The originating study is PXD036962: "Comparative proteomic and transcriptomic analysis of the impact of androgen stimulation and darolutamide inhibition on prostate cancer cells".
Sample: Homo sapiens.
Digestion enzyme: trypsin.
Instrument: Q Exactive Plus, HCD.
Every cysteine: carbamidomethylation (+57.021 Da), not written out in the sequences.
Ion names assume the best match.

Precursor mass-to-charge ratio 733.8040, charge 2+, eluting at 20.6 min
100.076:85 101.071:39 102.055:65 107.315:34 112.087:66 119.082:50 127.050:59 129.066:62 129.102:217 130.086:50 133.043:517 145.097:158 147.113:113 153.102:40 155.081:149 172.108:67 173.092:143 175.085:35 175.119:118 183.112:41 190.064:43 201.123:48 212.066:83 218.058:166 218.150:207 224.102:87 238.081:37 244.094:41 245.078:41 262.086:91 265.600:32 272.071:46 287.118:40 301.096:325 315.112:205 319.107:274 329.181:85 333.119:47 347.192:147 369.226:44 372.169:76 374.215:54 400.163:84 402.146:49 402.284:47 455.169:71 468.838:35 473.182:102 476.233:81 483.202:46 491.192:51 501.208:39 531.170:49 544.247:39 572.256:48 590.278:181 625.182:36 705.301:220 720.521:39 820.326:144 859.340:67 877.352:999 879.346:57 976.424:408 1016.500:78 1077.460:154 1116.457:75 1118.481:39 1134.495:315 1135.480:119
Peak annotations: {"imm E": 102.055, "y1-H2O": 129.102, "y1-NH3": 130.086, "imm C(cam)": 133.043, "a2": 145.097, "y1": 147.113, "b2-H2O": 155.081, "b2": 173.092, "internal CG-CO": 190.064, "y2-NH3": 201.123, "internal CG": 218.058, "y2": 218.150, "internal NE": 244.094, "internal TC": 262.086, "internal TCG-H2O": 301.096, "b3-H2O": 315.112, "internal TCG": 319.107, "y3-H2O": 329.181, "b3": 333.119, "y3": 347.192, "b5-H2O": 473.182, "y4": 476.233, "b5": 491.192, "b6-H2O": 572.256, "y5": 590.278, "y6": 705.301, "y7": 820.326, "b9-H2O": 859.340, "y9": 976.424, "y10": 1077.460, "y11": 1134.495}
Peptide candidates:
- ATCGTVGDDNEEAK | 99%
Theoretical neutral mass: 1465.5991 Da | Matched intensity: 61% | Bonds covered: 11 of 13 | Protein's organism: Homo sapiens | Measured neutral mass: 1465.593 Da | Residues the ladder does not order: A1-T2, V6-G7